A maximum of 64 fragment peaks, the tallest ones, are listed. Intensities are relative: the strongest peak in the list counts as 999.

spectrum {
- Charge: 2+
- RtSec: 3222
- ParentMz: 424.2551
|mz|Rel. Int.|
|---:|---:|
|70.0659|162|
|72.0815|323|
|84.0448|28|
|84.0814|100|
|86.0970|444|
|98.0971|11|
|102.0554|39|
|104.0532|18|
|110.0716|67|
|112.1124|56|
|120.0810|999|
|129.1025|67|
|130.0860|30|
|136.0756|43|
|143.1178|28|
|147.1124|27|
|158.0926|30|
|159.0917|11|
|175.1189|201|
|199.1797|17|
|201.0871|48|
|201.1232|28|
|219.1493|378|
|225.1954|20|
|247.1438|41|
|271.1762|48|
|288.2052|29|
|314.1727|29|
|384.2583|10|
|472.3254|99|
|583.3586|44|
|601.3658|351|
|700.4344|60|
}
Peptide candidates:
1. FVEALLR 0.90
2. FVEALIR 0.05
The I/L forms fit the peaks equally well.
Molecular formula: C40H66N10O10
Monoisotopic mass: 846.4963 Da
Precursor mass error: -0.8 ppm
Share of listed intensity explained: 82%
Backbone bonds with an ion: 5 of 6
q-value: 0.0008
Observed mass: 846.496 Da
Ions assigned for the first candidate: 175.1189 is y1+ +R | 288.2052 is y2+ +L | 472.3254 is y4+ +AL | 601.3658 is y5+ +E | 700.4344 is y6+ +V | 247.1438 is b2+ +FV | 158.0926 is y1-NH3+ | 271.1762 is y2-NH3+ | 384.2583 is y3-NH3+ | 583.3586 is y5-H2O+ | 219.1493 is a2+ | 201.0871 is internal EA | 314.1727 is internal EAL | 72.0815 is V immonium | 84.0448 is E-H2O immonium | 86.0970 is L/I immonium | 102.0554 is E immonium | 120.0810 is F immonium

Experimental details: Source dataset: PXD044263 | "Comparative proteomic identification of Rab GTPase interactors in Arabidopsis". This one is from Arabidopsis thaliana. The sample: strain: Col-0; material: roots; treatment: naphthyl acetic acid; dose: 5 µM; time: 3 days after treatment (17 days growth); medium: 0.3x Murashige and Skoog, 1% sucrose, liquid; extract: anti-GFP co-immunoprecipitation of crosslinked microsomes. Digestion was done with trypsin. Run on Q Exactive.